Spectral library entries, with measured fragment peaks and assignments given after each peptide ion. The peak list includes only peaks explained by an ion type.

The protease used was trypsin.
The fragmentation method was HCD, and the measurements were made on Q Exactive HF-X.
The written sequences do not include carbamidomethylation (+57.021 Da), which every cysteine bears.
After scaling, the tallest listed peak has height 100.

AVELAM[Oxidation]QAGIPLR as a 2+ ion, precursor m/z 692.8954
102.0566	7 (Imm-E)
143.1199	34 (a2+)
171.1154	45 (b2+)
175.1214	26 (y1+)
300.1593	38 (b3+)
385.2611	100 (y3+)
555.3690	31 (y5+)
626.4122	23 (y6+)
684.3832	52 (precursor-NH3++)
754.4739	22 (y7+)
901.5036	22 (y8+)
908.5411	20 (y9-CH4SO+)
972.5414	27 (y9+)
1085.6273	10 (y10+)
1214.6726	8 (y11+)
Match probability: 0.99